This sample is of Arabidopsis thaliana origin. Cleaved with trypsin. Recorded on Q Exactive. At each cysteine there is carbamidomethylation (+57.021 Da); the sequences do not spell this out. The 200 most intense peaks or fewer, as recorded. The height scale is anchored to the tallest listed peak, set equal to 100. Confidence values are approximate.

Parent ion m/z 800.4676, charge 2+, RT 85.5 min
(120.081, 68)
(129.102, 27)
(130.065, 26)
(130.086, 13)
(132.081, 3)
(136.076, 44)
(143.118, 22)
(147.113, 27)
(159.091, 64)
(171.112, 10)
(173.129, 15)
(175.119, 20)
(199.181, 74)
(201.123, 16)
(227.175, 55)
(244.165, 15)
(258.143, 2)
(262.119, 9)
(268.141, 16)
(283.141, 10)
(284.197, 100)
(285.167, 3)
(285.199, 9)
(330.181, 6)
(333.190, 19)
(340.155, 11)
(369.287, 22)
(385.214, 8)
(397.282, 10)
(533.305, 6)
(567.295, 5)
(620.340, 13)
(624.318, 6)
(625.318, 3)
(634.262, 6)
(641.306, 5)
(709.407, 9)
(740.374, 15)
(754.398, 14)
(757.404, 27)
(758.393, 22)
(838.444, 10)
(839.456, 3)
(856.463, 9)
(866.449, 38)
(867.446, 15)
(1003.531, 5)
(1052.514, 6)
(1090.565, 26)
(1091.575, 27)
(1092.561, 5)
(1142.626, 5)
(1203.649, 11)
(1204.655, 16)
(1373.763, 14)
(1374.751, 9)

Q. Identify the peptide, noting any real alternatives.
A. {"LLGILSFVHSTVWK": "99%"}

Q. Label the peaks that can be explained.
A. y1 +K (147.113); y2 +W (333.190); y4 +TV (533.305); y5 +S (620.340); y6 +H (757.404); y7 +V (856.463); y8 +F (1003.531); y9 +S (1090.565); y10 +L (1203.649); y12 +GI (1373.763); b2 +LL (227.175); b3 +G (284.197); b4 +I (397.282); y1-H2O (129.102); y1-NH3 (130.086); y6-NH3 (740.374); y7-H2O (838.444); a2 (199.181); a4 (369.287); int. LG-CO (143.118); int. LG (171.112); int. LS-CO (173.129); int. LS (201.123); Imm-F (120.081); Imm-W (159.091); b3 isotope (285.199); y9 isotope (1091.575)

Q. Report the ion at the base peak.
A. The ion at m/z 284.197 is b3, corresponding to the first 3 residues (LLG), charge 1+.

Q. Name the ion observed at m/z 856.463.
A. m/z 856.463 is y7: the last 7 residues (VHSTVWK), charge 1+.